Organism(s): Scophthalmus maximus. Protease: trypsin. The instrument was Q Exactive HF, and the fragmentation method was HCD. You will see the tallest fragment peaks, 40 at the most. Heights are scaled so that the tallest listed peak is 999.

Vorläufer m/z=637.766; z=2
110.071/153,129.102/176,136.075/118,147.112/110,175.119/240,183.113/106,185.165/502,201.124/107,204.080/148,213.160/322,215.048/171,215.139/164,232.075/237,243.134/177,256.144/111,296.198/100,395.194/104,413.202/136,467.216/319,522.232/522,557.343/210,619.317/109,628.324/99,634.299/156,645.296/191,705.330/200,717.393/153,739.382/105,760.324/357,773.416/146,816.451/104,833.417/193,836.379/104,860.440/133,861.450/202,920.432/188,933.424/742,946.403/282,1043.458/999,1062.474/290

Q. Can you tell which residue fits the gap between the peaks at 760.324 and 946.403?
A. The observed gap, 186.079, agrees with the residue mass of tryptophan (W), 186.079.

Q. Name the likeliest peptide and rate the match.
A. AC[Carbamidomethyl]PWDYSGYR
Conf.: 0.99

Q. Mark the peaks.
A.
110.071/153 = n/a,129.102/176 = n/a,136.075/118 = Y immonium,147.112/110 = n/a,175.119/240 = y1,183.113/106 = n/a,185.165/502 = n/a,201.124/107 = n/a,204.080/148 = a2,213.160/322 = n/a,215.048/171 = n/a,215.139/164 = n/a,232.075/237 = b2,243.134/177 = n/a,256.144/111 = n/a,296.198/100 = n/a,395.194/104 = n/a,413.202/136 = n/a,467.216/319 = n/a,522.232/522 = y8++,557.343/210 = n/a,619.317/109 = n/a,628.324/99 = n/a,634.299/156 = n/a,645.296/191 = y5,705.330/200 = n/a,717.393/153 = n/a,739.382/105 = n/a,760.324/357 = y6,773.416/146 = n/a,816.451/104 = n/a,833.417/193 = n/a,836.379/104 = n/a,860.440/133 = n/a,861.450/202 = n/a,920.432/188 = n/a,933.424/742 = n/a,946.403/282 = y7,1043.458/999 = y8,1062.474/290 = n/a
Another precursor seems to contribute: VIEPMAC[Carbamidomethyl]EGLR, 2+, precursor 637.81. Ions: 213.16 is b2 | 634.30 is y5 | 705.33 is y6 | 836.38 is y7 | 933.42 is y8 | 1062.47 is y9